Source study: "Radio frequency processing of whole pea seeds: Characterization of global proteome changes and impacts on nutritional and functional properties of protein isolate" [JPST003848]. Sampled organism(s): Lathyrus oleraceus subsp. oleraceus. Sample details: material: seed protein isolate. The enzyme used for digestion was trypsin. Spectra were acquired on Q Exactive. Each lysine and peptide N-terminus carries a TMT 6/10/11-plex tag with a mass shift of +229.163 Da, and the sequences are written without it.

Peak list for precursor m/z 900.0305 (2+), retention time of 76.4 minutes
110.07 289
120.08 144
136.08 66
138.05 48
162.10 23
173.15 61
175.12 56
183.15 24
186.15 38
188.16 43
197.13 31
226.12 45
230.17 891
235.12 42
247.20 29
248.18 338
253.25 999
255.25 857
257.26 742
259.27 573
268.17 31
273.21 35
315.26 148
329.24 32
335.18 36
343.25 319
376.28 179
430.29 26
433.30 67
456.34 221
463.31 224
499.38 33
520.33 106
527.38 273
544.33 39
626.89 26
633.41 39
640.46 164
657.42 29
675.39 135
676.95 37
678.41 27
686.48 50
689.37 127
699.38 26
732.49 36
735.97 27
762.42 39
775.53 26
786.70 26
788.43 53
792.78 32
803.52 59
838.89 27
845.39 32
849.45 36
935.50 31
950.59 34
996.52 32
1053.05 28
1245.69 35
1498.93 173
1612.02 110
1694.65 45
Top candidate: LLALYFSSPDSK
Confidence: fairly high, 90%
Elemental formula: C79[13C]8H137N15[15N]2O23
Calculated monoisotopic mass: 1798.0282 Da
Mass error: +10.1 ppm
Cleavages seen: 10 of 11
Taxon: Pisum sativum
Residues whose order the peaks leave open: P9-D10
Fragment assignments: [(120.08, "imm F"), (136.08, "imm Y"), (230.17, "intact tag"), (315.26, "a1"), (343.25, "b1"), (376.28, "y1"), (456.34, "b2"), (463.31, "y2"), (499.38, "a3"), (527.38, "b3"), (640.46, "b4"), (675.39, "y4"), (762.42, "y5"), (775.53, "a5"), (803.52, "b5"), (849.45, "y6"), (950.59, "b6"), (996.52, "y7")]